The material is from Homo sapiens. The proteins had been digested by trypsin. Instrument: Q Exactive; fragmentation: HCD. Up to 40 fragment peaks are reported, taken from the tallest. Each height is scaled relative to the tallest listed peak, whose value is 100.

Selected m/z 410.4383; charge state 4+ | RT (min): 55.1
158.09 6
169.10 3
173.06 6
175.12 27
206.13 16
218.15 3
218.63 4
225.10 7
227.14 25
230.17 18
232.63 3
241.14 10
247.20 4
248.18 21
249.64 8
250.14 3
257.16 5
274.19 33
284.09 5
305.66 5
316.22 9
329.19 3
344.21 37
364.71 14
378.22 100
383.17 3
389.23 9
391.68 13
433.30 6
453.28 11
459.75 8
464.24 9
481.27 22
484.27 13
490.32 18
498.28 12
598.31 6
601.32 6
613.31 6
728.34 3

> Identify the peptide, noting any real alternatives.
[+229.1629]-NHEGDEDDSHVR
Estimated confidence: near certain, 99%
Not ruled out: nothing close

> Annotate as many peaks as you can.
y1 175.12, y2 274.19, y3++ 206.13, y4 498.28, y4++ 249.64, y5 613.31, y6 728.34, b1 344.21, b2 481.27, b2++ 241.14, b3++ 305.66, b5++ 391.68, y1-NH3 158.09, y2-NH3 257.16, b2-NH3 464.24, b2-NH3++ 232.63, b5-NH3++ 383.17, a1 316.22, a2 453.28, int. GD 173.06, int. SH 225.10, whole tag 230.17